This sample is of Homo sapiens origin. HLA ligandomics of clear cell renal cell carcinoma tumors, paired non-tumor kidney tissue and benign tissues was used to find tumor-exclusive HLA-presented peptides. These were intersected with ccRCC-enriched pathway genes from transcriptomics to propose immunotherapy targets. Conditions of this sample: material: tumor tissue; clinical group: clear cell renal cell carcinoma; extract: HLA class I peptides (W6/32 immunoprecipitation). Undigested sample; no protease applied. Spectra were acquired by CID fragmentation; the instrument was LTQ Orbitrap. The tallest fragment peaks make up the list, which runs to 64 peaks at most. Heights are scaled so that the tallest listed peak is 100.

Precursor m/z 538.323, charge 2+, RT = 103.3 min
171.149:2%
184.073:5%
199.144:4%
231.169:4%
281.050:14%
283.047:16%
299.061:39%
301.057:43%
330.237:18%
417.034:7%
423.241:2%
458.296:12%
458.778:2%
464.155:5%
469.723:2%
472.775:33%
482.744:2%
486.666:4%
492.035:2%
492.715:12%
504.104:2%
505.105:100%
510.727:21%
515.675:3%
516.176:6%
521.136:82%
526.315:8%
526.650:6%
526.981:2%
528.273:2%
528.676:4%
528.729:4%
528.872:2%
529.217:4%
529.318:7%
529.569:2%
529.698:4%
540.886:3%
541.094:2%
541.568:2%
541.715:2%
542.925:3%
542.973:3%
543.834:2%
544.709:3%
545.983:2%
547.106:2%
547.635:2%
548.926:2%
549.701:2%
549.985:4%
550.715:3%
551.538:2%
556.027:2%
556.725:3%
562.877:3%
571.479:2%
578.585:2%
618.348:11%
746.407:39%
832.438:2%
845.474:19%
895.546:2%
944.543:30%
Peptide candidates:
  YILDLQVVL, probability 99%
Modified residues: none
Calculated mass: 1074.6325 Da
Explained intensity: 22%
Cleavages seen: 4 of 8
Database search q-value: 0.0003
From protein: DNA-binding protein inhibitor ID-3 (ID3, Q02535)
Protein positions: 76-84
Protein's organism: Homo sapiens
Precursor neutral mass: 1074.631 Da
Peak labels:
mz,ion
746.407,b6
944.543,b8
845.474,b7
330.237,y3
458.296,y4
618.348,b5
529.318,parent-H2O++
231.169,y2
895.546,y8-NH3